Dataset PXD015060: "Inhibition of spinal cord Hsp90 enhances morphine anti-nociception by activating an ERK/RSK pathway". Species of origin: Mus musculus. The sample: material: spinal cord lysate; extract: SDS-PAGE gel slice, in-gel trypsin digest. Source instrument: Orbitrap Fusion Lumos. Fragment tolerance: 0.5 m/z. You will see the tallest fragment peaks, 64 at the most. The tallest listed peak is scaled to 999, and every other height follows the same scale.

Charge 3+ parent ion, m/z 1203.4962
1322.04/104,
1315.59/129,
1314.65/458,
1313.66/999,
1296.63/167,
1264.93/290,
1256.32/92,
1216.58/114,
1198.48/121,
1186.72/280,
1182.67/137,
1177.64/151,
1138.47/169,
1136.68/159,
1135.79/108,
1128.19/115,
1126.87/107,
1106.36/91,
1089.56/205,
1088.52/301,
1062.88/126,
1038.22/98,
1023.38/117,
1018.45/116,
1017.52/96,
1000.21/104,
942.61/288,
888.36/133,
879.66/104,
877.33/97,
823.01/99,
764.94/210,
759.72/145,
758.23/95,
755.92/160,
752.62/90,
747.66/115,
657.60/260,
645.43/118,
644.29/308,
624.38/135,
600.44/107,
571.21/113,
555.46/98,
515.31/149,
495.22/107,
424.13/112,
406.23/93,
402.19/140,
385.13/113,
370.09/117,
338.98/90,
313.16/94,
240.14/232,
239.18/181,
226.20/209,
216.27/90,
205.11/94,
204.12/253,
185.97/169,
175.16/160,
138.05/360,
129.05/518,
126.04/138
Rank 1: QKS[+79.9663]DAEEDGVTGSQDEEDS[+79.9663]KPKAEEDEILNR - tentative, 45%; or QKS[+79.9663]DAEEDGVTGS[+79.9663]QDEEDSKPKAEEDEILNR - tentative, 40%; or QKS[+79.9663]DAEEDGVT[+79.9663]GSQDEEDSKPKAEEDEILNR - speculative, 10%
Organism: Mus musculus
Peak labels (first sequence):
1322.04/104 unassigned,
1315.59/129 unassigned,
1314.65/458 y(11)+i,
1313.66/999 y(11),
1296.63/167 b(23)^2 or y(11)-NH3,
1264.93/290 unassigned,
1256.32/92 unassigned,
1216.58/114 y(10),
1198.48/121 unassigned,
1186.72/280 y(21)-H3PO4^2,
1182.67/137 unassigned,
1177.64/151 unassigned,
1138.47/169 unassigned,
1136.68/159 unassigned,
1135.79/108 unassigned,
1128.19/115 unassigned,
1126.87/107 unassigned,
1106.36/91 unassigned,
1089.56/205 y(9)+i,
1088.52/301 y(9),
1062.88/126 unassigned,
1038.22/98 unassigned,
1023.38/117 unassigned,
1018.45/116 unassigned,
1017.52/96 y(8),
1000.21/104 unassigned,
942.61/288 y(16)-H3PO4^2,
888.36/133 y(7),
879.66/104 unassigned,
877.33/97 unassigned,
823.01/99 unassigned,
764.94/210 unassigned,
759.72/145 unassigned,
758.23/95 unassigned,
755.92/160 y(13)-H3PO4^2,
752.62/90 unassigned,
747.66/115 unassigned,
657.60/260 unassigned,
645.43/118 y(5)+i,
644.29/308 y(5),
624.38/135 unassigned,
600.44/107 b(12)-H3PO4^2,
571.21/113 unassigned,
555.46/98 unassigned,
515.31/149 y(4),
495.22/107 unassigned,
424.13/112 b(3),
406.23/93 unassigned,
402.19/140 y(3),
385.13/113 unassigned,
370.09/117 b(6)^2,
338.98/90 unassigned,
313.16/94 unassigned,
240.14/232 b(2)-NH3,
239.18/181 b(2)-H2O,
226.20/209 unassigned,
216.27/90 unassigned,
205.11/94 unassigned,
204.12/253 unassigned,
185.97/169 unassigned,
175.16/160 y(1),
138.05/360 unassigned,
129.05/518 b(2)^2,
126.04/138 unassigned